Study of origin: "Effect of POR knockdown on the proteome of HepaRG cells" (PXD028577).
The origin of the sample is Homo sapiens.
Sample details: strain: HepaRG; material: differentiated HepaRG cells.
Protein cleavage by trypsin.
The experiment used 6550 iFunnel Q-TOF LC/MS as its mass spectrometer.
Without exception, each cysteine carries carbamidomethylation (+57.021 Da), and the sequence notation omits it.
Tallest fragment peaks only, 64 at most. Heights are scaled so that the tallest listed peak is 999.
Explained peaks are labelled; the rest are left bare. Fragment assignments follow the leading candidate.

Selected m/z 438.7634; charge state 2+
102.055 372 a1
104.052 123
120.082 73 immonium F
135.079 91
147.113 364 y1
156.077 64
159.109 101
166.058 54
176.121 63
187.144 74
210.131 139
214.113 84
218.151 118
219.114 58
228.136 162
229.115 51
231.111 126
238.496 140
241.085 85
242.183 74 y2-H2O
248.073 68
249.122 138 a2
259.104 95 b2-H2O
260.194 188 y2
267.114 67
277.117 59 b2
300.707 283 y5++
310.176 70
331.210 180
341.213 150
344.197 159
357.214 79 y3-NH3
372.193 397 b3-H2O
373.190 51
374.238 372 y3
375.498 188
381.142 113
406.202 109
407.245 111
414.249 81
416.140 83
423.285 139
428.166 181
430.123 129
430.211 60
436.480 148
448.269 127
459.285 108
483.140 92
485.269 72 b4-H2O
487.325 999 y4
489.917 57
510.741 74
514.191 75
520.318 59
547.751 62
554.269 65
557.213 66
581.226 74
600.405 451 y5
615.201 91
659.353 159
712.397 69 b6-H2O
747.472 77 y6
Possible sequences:
  EFILNLK (confidence 0.99)
Precursor mass error: +0.7 ppm
Backbone bonds with an ion: 6 of 6
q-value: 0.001
Protein match: Neurolysin, mitochondrial (NLN, Q9BYT8)
Residues: 335-341
Organism: Homo sapiens